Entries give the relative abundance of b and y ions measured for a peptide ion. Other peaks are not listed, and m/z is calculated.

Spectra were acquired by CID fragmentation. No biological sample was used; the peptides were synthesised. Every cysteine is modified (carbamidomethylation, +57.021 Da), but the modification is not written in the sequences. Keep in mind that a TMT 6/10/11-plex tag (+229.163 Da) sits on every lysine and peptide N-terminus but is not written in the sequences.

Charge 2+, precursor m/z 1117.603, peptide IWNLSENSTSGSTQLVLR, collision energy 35
[
    343.254 186 <b1>
    387.271 116 <y3>
    500.355 23 <y4>
    529.334 233 <b2>
    628.414 116 <y5>
    643.377 721 <b3>
    696.360 70 <y13²⁺>
    729.462 116 <y6>
    756.461 488 <b4>
    816.494 93 <y7>
    843.493 233 <b5>
    853.439 70 <y16²⁺>
    873.515 302 <y8>
    946.479 93 <y17²⁺>
    960.547 512 <y9>
    972.535 604 <b6>
    1061.595 791 <y10>
    1086.578 674 <b7>
    1148.627 302 <y11>
    1173.610 419 <b8>
    1262.670 558 <y12>
    1274.658 163 <b9>
    1361.690 233 <b10>
    1391.713 233 <y13>
    1418.711 116 <b11>
    1478.745 1000 <y14>
    1505.743 186 <b12>
    1591.829 512 <y15>
    1606.791 163 <b13>
    1705.871 395 <y16>
    1734.850 93 <b14>
    1847.934 70 <b15>
    1891.951 930 <y17>
    1947.002 93 <b16>
]

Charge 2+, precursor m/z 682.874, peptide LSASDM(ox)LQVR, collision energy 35
[
    274.187 20 <y2>
    331.686 20 <y5²⁺>
    343.254 220 <b1>
    402.246 40 <y3>
    430.286 80 <b2>
    501.323 70 <b3>
    515.330 30 <y4>
    588.355 50 <b4>
    662.365 730 <y5>
    703.382 1000 <b5>
    777.392 20 <y6>
    850.418 90 <b6>
    864.424 60 <y7>
    935.461 70 <y8>
    963.502 60 <b7>
    1022.494 240 <y9>
    1091.560 70 <b8>
    1190.629 80 <b9>
]

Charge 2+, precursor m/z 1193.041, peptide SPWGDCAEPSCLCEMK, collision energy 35
[
    376.276 50 <y1>
    507.316 90 <y2>
    600.334 60 <b3>
    627.298 20 <y8²⁺>
    636.359 50 <y3>
    657.356 40 <b4>
    772.383 510 <b5>
    796.389 120 <y4>
    893.378 10 <y13²⁺>
    909.474 60 <y5>
    932.413 70 <b6>
    986.417 10 <y14²⁺>
    1003.451 120 <b7>
    1034.943 250 <y15²⁺>
    1069.504 70 <y6>
    1132.493 550 <b8>
    1156.536 50 <y7>
    1229.546 10 <b9>
    1253.589 1000 <y8>
    1316.578 20 <b10>
    1382.632 110 <y9>
    1453.669 60 <y10>
    1476.609 30 <b11>
    1589.693 30 <b12>
    1613.699 410 <y11>
    1728.726 50 <y12>
    1749.723 10 <b13>
    1785.748 80 <y13>
    1878.766 70 <b14>
    1971.827 10 <y14>
]

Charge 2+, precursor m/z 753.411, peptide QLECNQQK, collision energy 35
[
    358.229 779 <b1>
    373.722 26 <y4²⁺>
    376.276 610 <y1>
    453.737 26 <y5²⁺>
    471.313 545 <b2>
    504.334 338 <y2>
    518.258 597 <y6²⁺>
    574.800 104 <y7²⁺>
    600.355 896 <b3>
    632.393 208 <y3>
    746.436 169 <y4>
    760.386 156 <b4>
    874.429 312 <b5>
    906.466 1000 <y5>
    1002.488 403 <b6>
    1035.509 688 <y6>
    1130.546 377 <b7>
    1148.593 987 <y7>
]

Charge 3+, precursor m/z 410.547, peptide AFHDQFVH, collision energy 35
[
    128.076 10 <y2²⁺>
    156.077 250 <y1>
    255.145 40 <y2>
    293.171 240 <b3²⁺>
    301.207 40 <b1>
    323.153 10 <y5²⁺>
    350.684 390 <b4²⁺>
    391.683 210 <y6²⁺>
    402.214 150 <y3>
    414.714 230 <b5²⁺>
    448.276 360 <b2>
    465.217 150 <y7²⁺>
    488.248 1000 <b6²⁺>
    530.272 70 <y4>
    537.782 470 <b7²⁺>
    585.335 60 <b3>
    645.299 200 <y5>
    700.362 40 <b4>
]

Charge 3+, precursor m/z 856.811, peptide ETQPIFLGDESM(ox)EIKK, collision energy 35
[
    376.276 250 <y1>
    423.812 250 <y3²⁺>
    588.319 750 <b3>
    605.367 250 <y6²⁺>
    669.889 500 <y7²⁺>
    733.534 250 <y2>
    798.456 500 <b5>
    945.524 250 <b6>
    991.058 1000 <y13²⁺>
    1058.608 250 <b7>
    1230.657 500 <b9>
]

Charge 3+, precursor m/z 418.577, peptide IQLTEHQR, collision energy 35
[
    152.092 20 <y2²⁺>
    175.119 530 <y1>
    220.622 380 <y3²⁺>
    285.143 90 <y4²⁺>
    303.178 490 <y2>
    335.667 280 <y5²⁺>
    343.254 370 <b1>
    392.209 160 <y6²⁺>
    440.236 940 <y3>
    456.238 50 <y7²⁺>
    471.313 1000 <b2>
    476.277 190 <b6²⁺>
    540.306 270 <b7²⁺>
    569.279 770 <y4>
    584.397 830 <b3>
    670.327 420 <y5>
    685.445 160 <b4>
    783.411 30 <y6>
    814.487 190 <b5>
]